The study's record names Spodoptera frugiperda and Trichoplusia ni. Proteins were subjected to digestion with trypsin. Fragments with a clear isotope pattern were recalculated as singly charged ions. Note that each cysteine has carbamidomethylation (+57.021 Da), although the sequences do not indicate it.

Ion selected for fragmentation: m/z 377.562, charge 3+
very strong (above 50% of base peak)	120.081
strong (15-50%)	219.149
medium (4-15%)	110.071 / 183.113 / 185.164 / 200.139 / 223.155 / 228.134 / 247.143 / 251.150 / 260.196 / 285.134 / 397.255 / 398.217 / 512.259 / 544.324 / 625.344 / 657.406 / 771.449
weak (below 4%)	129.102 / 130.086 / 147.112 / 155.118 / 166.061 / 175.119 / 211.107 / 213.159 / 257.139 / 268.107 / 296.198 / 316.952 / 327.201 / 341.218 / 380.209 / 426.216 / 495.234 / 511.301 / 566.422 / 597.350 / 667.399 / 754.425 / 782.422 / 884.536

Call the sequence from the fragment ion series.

Since the precursor at m/z 377.562 has charge 3+, its neutral mass is 1129.664 Da.

y-ion series, C-terminus onward, starting at 19.018 (water plus a proton):
y1 147.112: +128.094 = K
y2 260.196: +113.084 = L/I
y3 397.255: +137.059 = H
y4 544.324: +147.069 = F
y5 657.406: +113.082 = L/I
y6 771.449: +114.043 = N
y7 884.536: +113.087 = L/I
Last y -> MH+ (whole peptide): 246.14 = a gap, perhaps F + V

What the steps support is [246.14 Da]LNLFHLK; they leave the rest open. L stands for leucine or isoleucine, which have the same mass.

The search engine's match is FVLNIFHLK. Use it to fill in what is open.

246.14 Da is FV, whose residues add up to 246.137.
Peptide mass: 1129.665 Da (calculated).

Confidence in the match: very strong
Identified fragments: 110.07 [imm(H)], 120.08 [imm(F)], 129.10 [y1-H2O], 130.09 [y1-NH3], 147.11 [y1], 185.16 [int VL-CO], 200.14 [int LN-CO], 213.16 [int VL], 219.15 [a2], 223.16 [int HL-CO], 228.13 [int LN], 247.14 [b2], 251.15 [int HL], 257.14 [int FH-CO], 260.20 [y2], 285.13 [int FH], 327.20 [int VLN], 341.22 [int LNI], 397.26 [y3], 398.22 [int IFH], 511.30 [int IFHL], 512.26 [int NIFH], 544.32 [y4], 657.41 [y5], 754.43 [y6-NH3], 771.45 [y6], 884.54 [y7]